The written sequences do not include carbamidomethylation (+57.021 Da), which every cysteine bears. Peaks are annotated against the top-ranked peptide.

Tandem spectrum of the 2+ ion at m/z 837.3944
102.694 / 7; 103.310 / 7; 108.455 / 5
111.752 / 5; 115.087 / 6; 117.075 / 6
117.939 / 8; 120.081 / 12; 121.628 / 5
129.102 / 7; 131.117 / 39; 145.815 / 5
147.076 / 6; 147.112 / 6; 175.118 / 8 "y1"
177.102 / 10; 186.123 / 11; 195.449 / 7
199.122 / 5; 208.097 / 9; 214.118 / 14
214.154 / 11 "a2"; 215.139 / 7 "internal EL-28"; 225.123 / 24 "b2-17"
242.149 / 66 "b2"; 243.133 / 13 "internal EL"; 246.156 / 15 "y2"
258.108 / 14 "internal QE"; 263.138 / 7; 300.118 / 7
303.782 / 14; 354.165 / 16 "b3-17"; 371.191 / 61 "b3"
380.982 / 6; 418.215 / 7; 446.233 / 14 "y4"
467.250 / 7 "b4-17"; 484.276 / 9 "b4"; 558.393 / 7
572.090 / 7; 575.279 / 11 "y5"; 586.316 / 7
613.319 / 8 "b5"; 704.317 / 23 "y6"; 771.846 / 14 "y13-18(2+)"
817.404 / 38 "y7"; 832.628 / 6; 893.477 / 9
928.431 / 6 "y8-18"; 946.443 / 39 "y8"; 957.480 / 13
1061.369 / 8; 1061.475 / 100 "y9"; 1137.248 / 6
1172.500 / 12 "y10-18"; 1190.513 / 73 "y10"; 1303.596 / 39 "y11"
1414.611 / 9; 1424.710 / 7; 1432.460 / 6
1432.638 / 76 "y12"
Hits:
1. LQELEN(deam)ELEEAEAR [0.99]
Molecular formula: C69H112N18O30; Calculated mass: 1672.7792 Da; Precursor mass error: -2.9 ppm; Intensity explained: 70%; Cleavages seen: 11 of 13

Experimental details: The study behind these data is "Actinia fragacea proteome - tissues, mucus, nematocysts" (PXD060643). Species of origin: Actinia fragacea. The sample: extract: SDT buffer protein extract, trypsin digest. Digestion of the proteins employed trypsin. Instrument used: Q Exactive HF. Fragmentation used: HCD.